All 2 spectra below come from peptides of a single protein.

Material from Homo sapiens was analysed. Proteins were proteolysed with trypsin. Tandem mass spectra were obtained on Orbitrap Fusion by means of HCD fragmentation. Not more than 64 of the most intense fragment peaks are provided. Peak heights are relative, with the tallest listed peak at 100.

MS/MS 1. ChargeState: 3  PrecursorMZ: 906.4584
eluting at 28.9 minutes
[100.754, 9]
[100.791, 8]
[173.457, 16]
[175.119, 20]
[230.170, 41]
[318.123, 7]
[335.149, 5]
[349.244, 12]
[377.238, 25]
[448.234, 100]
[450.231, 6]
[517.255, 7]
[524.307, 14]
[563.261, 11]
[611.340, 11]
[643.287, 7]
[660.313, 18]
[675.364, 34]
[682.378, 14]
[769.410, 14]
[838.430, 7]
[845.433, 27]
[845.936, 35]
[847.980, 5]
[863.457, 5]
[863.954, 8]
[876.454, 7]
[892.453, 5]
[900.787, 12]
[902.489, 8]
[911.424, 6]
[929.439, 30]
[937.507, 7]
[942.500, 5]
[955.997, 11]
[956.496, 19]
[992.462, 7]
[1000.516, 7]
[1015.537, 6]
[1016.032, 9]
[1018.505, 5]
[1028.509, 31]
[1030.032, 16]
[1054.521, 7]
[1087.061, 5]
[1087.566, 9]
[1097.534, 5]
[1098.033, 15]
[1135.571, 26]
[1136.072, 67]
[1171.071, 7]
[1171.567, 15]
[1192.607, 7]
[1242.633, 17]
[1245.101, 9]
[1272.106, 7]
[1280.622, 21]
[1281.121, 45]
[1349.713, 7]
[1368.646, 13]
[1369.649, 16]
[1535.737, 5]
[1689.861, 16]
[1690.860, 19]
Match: [TMT6plex]-FFSASC[Carbamidomethyl]VPGADK[TMT6plex]GQFPN[Deamidated]LC[Carbamidomethyl]R
Match probability: 0.99
Peak assignments: 448.234 [y3] | 1136.072 [b17^2+i] | 230.170 [tag ion] | 845.936 [y13^2+i] | 675.364 [y9^2] | 1028.509 [b7] | 929.439 [b6] | 845.433 [y13^2] | 1135.571 [b17^2] | 377.238 [b1] | 175.119 [y1] | 1690.860 [y13+i] | 956.496 [b14^2+i] | 660.313 [y5] | 1689.861 [y13] | 1369.649 [b11+i] | 1171.567 [y19^2+i] | 769.410 [b5] | 682.378 [b4] | 524.307 [b2] | 1368.646 [b11] | 349.244 [a1] | 900.787 [p-NH3^3] | 611.340 [b3] | 955.997 [b14^2] | 563.261 [y4] | 863.954 [b12^2+i] | 1349.713 [y9] | 318.123 [y2-NH3] | 1171.071 [y19^2] | 992.462 [y8] | 1000.516 [a7] | 643.287 [y5-NH3] | 911.424 [b6-H2O] | 335.149 [y2] | 863.457 [b12^2] | 1097.534 [y18^2] | 1018.505 [y16^2]

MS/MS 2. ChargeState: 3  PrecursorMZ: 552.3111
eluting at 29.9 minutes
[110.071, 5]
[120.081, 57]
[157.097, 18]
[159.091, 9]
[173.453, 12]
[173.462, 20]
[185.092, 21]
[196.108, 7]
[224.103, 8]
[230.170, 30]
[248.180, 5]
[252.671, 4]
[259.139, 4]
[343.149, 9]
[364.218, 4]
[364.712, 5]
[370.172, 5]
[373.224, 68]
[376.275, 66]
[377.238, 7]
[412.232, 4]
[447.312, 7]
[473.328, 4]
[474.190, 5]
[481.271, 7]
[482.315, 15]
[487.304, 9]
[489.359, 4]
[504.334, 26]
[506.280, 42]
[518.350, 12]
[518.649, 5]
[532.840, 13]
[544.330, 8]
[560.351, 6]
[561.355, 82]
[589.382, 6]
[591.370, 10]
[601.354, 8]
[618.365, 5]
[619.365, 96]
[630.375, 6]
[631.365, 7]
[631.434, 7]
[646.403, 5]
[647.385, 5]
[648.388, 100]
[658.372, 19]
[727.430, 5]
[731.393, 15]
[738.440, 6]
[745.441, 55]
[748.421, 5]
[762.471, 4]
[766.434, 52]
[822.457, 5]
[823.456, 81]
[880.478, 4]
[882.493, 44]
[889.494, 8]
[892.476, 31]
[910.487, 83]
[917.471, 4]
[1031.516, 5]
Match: [TMT6plex]-FQ[Deamidated]LFGSPSGQK[TMT6plex]
Match probability: 0.99
Peak assignments: 648.388 [y4] | 619.365 [b3] | 910.487 [b6] | 561.355 [y3] | 823.456 [b5] | 373.224 [y5^2] | 376.275 [y1] | 120.081 [imm. F] | 745.441 [y5] | 766.434 [b4] | 882.493 [a6] | 506.280 [b2] | 892.476 [b6-H2O] | 230.170 [tag ion] | 504.334 [y2] | 185.092 [int(SP)] | 157.097 [int(SP-CO)] | 591.370 [a3] | 487.304 [y2-NH3] | 601.354 [b3-H2O] | 889.494 [y7] | 544.330 [y3-NH3] | 377.238 [b1] | 631.365 [y4-NH3] | 630.375 [y4-H2O] | 738.440 [a4] | 364.712 [y5-NH3^2] | 727.430 [y5-H2O] | 370.172 [int(PSGQ)] | 748.421 [b4-H2O] | 364.218 [y5-H2O^2] | 252.671 [y2^2]

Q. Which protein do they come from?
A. Lactotransferrin (LTF, P02788).

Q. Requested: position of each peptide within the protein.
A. FFSASCVPGADKGQFPNLCR (171-190), FQLFGSPSGQK (305-315).

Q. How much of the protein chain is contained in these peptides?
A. 4% coverage, from 31 of 710 residues.